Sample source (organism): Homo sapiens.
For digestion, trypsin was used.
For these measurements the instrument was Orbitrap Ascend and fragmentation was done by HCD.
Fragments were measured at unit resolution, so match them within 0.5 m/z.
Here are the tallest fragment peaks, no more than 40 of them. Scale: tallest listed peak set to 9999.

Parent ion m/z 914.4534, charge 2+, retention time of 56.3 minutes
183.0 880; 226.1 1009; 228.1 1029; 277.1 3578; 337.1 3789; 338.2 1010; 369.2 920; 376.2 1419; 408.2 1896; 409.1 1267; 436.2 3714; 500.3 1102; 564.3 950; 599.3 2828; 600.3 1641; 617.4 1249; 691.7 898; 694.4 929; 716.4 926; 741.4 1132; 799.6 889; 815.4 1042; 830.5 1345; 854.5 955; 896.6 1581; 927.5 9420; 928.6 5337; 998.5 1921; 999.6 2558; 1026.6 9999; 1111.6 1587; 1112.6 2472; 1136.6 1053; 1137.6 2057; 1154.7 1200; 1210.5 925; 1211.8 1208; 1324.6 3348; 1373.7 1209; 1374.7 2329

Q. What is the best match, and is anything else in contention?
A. {"FEVQGLQPNGEEMTLK[+8.0142]": "98%"}

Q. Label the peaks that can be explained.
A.
277.1  b2+
369.2  y3+
376.2  b3+
500.3  y4+
741.4  y6-NH3+
815.4  y7+
1026.6  y9+
1136.6  y10-H2O+
1137.6  y10-NH3+
1154.7  y10+
1324.6  y12+

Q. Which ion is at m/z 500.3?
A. m/z 500.3 is labelled y4+, which refers to the last 4 residues (MTLK), charge 1+.

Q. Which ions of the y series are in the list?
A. y3, y4, y7, y9, y10 and y12.